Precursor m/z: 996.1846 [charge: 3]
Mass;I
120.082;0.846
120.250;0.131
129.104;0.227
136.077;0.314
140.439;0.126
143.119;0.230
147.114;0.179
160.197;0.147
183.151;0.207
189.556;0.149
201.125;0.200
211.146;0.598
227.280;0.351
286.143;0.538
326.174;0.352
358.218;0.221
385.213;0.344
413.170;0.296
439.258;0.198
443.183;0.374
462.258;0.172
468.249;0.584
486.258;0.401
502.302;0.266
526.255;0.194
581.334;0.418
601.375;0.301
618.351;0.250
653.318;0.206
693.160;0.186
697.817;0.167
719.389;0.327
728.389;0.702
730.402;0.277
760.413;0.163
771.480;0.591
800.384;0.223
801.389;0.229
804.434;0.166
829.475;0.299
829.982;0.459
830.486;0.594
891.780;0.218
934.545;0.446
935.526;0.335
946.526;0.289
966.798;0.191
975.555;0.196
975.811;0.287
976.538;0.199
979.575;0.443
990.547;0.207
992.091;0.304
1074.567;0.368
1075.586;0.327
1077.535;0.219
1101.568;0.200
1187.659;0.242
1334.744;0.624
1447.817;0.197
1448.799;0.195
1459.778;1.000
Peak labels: 120.082 immonium F | 129.104 y1-H2O+ | 136.077 immonium Y | 143.119 a1+ | 147.114 y1+ | 286.143 b2+ | 358.218 internal PLF | 385.213 b3+ | 413.170 internal PADE | 443.183 internal EPSE | 468.249 b4-H2O+ | 486.258 b4+ | 502.302 y5+ | 526.255 internal PADEL | 581.334 b5-H2O+ | 601.375 y6+ | 653.318 internal PSEEPL | 728.389 b6+ | 730.402 y14++ | 771.480 y8+ | 934.545 y9+ | 1459.778 y14+
Possible identities:
#1 [Carbamidomethyl]-LDVTIEPSEEPLFPADELYGIVGANLK (0.40)

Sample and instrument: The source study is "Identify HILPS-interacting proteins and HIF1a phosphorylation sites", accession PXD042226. Source organism: Homo sapiens. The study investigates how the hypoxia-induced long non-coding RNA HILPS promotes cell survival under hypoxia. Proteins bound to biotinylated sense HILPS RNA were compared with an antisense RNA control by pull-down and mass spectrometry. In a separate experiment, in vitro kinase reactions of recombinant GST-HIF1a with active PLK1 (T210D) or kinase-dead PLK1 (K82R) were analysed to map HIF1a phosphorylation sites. The enzyme used for digestion was trypsin. For these measurements the instrument was Q Exactive and fragmentation was done by HCD.